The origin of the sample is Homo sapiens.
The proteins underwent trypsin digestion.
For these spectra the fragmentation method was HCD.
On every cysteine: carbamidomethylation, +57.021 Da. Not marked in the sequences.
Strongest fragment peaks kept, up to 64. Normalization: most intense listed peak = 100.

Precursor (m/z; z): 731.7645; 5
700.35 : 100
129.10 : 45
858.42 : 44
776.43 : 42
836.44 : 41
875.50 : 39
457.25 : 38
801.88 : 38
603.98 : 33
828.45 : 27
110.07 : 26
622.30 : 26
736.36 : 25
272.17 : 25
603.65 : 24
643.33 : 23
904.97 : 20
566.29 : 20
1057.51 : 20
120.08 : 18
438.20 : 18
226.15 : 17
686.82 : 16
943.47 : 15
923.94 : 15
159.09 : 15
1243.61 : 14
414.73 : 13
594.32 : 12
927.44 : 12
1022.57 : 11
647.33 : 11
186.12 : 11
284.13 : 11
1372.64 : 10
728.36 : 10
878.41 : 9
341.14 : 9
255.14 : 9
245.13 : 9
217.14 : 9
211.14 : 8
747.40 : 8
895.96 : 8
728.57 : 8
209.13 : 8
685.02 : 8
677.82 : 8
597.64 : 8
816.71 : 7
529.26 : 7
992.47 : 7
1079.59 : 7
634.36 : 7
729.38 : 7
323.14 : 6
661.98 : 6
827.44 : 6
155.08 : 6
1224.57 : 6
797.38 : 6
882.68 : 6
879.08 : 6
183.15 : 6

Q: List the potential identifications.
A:
  KPGPGEPLVFGKTFTDHMLMVEWNDKGWGQPR | 0.99

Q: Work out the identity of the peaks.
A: 110.07 = imm(H), 120.08 = imm(F), 155.08 = internal-PG, 159.09 = imm(W), 183.15 = internal-PL-CO, 186.12 = internal-GK, 209.13 = b2-NH3, 211.14 = internal-PL, 217.14 = internal-ML-CO, 226.15 = b2, 245.13 = internal-ML, 255.14 = y2-NH3, 272.17 = y2, 284.13 = internal-PGE, 341.14 = internal-GPGE, 414.73 = y7^2+, 438.20 = internal-PGPGE, 457.25 = y4, 529.26 = y9^2+, 566.29 = b6, 603.65 = b17^3+, 603.98 = b17^3+ isotope, 622.30 = y10^2+, 643.33 = y5, 647.33 = b18^3+, 661.98 = y16^3+, 677.82 = y11-H2O^2+, 685.02 = b19^3+, 686.82 = y11^2+, 700.35 = y6, 728.36 = p-NH3^5+, 728.57 = p-NH3^5+ isotope, 736.36 = y12^2+, 776.43 = b8, 801.88 = y13^2+, 816.71 = y20^3+, 827.44 = b16-H2O^2+, 828.45 = y7, 836.44 = b16^2+, 858.42 = y14^2+, 875.50 = b9, 878.41 = y22^3+, 895.96 = b17-H2O^2+, 904.97 = b17^2+, 923.94 = y15^2+, 927.44 = y23^3+, 943.47 = y8, 992.47 = y16^2+, 1022.57 = b10, 1057.51 = y9, 1079.59 = b11, 1224.57 = y20^2+, 1243.61 = y10, 1372.64 = y11

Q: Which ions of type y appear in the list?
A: y2, y4, y5, y6, y7, y8, y9, y10, y11, y12, y13, y14, y15, y16, y20, y22 and y23.

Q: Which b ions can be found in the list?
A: b2, b6, b8, b9, b10, b11, b16, b17, b18 and b19.

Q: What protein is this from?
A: Branched-chain-amino-acid aminotransferase, mitochondrial (BCAT2, O15382), residues 48 to 79.